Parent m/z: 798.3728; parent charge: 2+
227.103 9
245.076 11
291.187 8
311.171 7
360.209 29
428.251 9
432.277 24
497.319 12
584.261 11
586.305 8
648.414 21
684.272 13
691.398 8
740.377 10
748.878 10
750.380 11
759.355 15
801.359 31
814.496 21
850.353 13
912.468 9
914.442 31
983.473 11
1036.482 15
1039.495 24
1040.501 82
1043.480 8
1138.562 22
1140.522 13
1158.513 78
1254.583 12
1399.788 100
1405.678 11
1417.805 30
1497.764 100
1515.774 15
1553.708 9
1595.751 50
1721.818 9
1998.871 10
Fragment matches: 648.414 y6 | 912.468 y8 +PS[Phospho] | 1138.562 y10 +PE | 291.187 b2 +R[Label:13C(6)]Q | 684.272 b5 +S[Phospho]PE | 814.496 y8-H3PO4 | 360.209 b3-H3PO4 | 586.305 b5-H3PO4 | 850.353 b7-H3PO4
Ranked matches:
- R[Label:13C(6)]QS[Phospho]PEPS[Phospho]PVTLGR[Label:13C(6)] - 0.90
Molecular formula: C48[13C]12H104N20O26P2 | Theoretical neutral mass: 1594.7308 Da | Intensity explained: 16% | Bond coverage: 4 of 12 | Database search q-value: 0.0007 | Species: Homo sapiens | Order not shown by the fragments: R1-Q2, P4-E5, P6-S7, P8-R13

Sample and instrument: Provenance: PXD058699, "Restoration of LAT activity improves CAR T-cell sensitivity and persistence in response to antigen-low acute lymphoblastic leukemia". The sample is from Homo sapiens. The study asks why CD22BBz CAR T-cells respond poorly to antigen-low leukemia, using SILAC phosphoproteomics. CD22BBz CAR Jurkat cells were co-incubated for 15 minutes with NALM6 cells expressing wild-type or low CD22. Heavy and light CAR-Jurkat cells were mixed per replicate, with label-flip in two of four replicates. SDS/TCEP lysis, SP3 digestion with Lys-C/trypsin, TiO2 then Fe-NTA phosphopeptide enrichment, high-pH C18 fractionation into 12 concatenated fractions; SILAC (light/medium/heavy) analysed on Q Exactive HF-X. The sample was digested using trypsin. Source instrument: Q Exactive HF-X. Where isotope peaks gave a fragment's charge, it was converted to its singly charged m/z.